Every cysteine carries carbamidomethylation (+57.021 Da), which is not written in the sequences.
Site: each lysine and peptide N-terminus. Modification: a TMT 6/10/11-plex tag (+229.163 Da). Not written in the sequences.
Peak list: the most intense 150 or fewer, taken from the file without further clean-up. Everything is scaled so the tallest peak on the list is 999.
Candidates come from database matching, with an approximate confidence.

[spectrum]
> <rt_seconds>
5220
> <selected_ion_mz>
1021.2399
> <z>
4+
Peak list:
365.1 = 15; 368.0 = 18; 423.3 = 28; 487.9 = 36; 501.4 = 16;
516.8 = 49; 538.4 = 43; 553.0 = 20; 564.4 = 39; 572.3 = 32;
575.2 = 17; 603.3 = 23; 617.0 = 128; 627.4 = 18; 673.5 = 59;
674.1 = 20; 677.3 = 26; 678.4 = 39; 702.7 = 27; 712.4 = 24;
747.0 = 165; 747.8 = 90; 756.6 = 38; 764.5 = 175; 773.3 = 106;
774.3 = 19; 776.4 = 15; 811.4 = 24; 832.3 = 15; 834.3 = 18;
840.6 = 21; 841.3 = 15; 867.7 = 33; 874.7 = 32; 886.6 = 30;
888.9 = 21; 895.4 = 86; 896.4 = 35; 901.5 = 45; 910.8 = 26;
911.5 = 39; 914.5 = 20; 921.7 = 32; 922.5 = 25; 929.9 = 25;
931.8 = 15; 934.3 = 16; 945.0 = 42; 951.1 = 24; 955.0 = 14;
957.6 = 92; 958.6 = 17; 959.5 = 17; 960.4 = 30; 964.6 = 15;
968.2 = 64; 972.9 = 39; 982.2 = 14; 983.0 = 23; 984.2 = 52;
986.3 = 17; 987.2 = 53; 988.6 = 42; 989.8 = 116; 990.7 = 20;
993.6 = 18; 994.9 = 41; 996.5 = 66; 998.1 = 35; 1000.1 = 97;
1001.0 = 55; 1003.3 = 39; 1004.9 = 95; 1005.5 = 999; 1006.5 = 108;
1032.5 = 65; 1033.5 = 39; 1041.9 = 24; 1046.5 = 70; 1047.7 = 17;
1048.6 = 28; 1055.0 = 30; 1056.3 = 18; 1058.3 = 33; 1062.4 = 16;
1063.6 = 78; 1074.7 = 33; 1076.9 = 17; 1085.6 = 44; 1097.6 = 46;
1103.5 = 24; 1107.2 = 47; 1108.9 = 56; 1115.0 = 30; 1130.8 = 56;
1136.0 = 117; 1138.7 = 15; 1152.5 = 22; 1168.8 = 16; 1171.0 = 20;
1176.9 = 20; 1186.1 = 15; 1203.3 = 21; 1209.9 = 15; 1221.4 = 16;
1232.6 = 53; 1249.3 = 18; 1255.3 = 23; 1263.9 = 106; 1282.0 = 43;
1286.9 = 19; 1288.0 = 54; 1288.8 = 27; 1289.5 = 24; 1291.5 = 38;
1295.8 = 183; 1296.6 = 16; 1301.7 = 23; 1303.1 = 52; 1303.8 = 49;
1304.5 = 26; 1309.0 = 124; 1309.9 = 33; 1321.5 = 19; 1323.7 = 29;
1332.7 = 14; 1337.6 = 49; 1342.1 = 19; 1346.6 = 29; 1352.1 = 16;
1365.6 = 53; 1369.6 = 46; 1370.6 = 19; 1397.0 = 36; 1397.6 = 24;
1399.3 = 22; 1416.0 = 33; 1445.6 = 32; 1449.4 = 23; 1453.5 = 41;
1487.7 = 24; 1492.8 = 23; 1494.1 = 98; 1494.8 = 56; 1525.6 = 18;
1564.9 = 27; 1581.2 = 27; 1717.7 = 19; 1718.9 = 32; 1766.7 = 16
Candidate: EKEEEELFPESERPEM[Oxidation]LSEQEHMSISGSSAR
Estimated confidence: very high
Formula: C165[13C]8H275N43[15N]2O64S2
Theoretical neutral mass: 4080.9298 Da
Intensity explained: 21%
Cleavages seen: 11 of 30
From protein: Poly(U)-binding-splicing factor PUF60 (PUF60, Q9UHX1)
Protein positions: 418-448
Taxon: Homo sapiens
Neutral mass: 4080.930 Da
Fragment assignments: y6 564.4, y7 677.3, y8 764.5, y9 895.4, y10 1032.5, y18 2+ 996.5, y23 2+ 1295.8, b5 1103.5, b6 2+ 617.0, b8 1492.8, b8 2+ 747.0, b10 1718.9, b15 3+ 773.3, b24 3+ 1136.0, y14-H2O 1487.7, b4-NH3 957.6, y9 M+1 896.4, b4-NH3 M+1 958.6, y10 M+1 1033.5

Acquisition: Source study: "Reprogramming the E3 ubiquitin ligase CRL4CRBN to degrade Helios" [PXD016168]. The sample was prepared from Homo sapiens. Experimental condition: run type: fraction series; strain: Jurkat; material: cells; health: T-cell acute lymphoblastic leukemia cell line; time: 4 hours; tmt channels: vehicle (DMSO) x3, ALV1 1 µM, ALV2 1 µM; fraction: 14. The peptides result from digestion with trypsin. Run on Orbitrap Fusion Lumos, fragmented with CID. Fragment masses are of low resolution, good to about 0.5 m/z.